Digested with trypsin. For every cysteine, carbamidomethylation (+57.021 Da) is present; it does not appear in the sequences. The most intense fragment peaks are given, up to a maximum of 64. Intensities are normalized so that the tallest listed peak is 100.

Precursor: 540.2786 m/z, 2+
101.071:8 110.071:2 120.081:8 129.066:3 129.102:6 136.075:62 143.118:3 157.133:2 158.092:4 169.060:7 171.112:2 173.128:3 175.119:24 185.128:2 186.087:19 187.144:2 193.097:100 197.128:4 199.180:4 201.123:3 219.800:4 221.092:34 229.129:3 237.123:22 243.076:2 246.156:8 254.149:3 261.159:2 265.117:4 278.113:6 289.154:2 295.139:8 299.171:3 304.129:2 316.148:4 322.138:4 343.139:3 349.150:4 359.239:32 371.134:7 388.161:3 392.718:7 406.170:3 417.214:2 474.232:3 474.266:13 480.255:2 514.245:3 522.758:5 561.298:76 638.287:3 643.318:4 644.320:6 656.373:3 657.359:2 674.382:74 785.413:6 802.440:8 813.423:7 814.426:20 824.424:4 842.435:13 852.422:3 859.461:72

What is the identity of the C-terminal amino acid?
Arginine (R).

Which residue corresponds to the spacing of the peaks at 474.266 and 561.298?
For a gap of 87.032, the match is serine (S), with residue mass 87.032.

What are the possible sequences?
  GYGQLSDLAR (prob. 99%)

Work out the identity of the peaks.
175.12 = y1 | 246.16 = y2 | 359.24 = y3 | 474.27 = y4 | 561.30 = y5 | 674.38 = y6 | 802.44 = y7 | 859.46 = y8 | 221.09 = b2 | 278.11 = b3 | 406.17 = b4 | 158.09 = y1-NH3 | 229.13 = y2-NH3 | 656.37 = y6-H2O | 657.36 = y6-NH3 | 785.41 = y7-NH3 | 392.72 = y7-H2O(2+) | 842.44 = y8-NH3 | 388.16 = b4-H2O | 193.10 = a2 | 157.13 = LA-CO internal | 173.13 = LS-CO internal | 185.13 = LA internal | 186.09 = GQ internal | 201.12 = LS internal | 299.17 = GQL internal | 316.15 = LSD internal | 349.15 = YGQ internal | 101.07 = immonium Q | 136.08 = immonium Y